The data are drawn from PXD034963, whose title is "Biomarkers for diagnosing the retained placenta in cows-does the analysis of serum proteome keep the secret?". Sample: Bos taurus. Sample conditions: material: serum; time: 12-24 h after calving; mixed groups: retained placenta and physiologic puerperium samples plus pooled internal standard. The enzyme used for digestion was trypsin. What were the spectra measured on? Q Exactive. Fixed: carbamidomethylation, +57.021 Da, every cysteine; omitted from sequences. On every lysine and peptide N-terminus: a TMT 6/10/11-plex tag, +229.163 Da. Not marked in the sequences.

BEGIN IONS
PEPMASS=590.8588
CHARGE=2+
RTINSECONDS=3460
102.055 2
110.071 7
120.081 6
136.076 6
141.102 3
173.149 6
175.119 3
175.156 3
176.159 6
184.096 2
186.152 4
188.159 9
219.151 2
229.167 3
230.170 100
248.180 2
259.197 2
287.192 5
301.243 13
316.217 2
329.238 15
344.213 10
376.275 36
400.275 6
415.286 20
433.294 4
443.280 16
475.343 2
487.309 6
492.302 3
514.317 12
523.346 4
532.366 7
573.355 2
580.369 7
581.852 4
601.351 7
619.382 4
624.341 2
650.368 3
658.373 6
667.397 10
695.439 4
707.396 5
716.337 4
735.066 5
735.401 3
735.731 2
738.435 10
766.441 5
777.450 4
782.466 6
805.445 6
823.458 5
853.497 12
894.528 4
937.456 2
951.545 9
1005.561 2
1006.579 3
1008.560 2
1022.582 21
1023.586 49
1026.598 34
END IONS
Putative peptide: GGVASGFK
Match confidence: 99%
Modified residues: only the fixed ones | Share of listed intensity explained: 48% | Protein match: Gelsolin (GSN, Q3SX14) | Residues: 119-126 | Protein's organism: Bos taurus | Neutral mass: 1179.703 Da | Order taken from the database: none
Fragment annotation: imm(F) (120.081), cleaved tag (230.170), a(1) (259.197), b(1) (287.192), a(2) (316.217), b(2) (344.213), y(1) (376.275), a(3) (415.286), b(3) (443.280), b(4) (514.317), y(2) (523.346), a(5) (573.355), y(3) (580.369), precursor-H2O^2 (581.852), b(5) (601.351), y(4)-NH3 (650.368), b(6) (658.373), y(4) (667.397), y(5) (738.435), a(7) (777.450), b(7) (805.445), y(7) (894.528)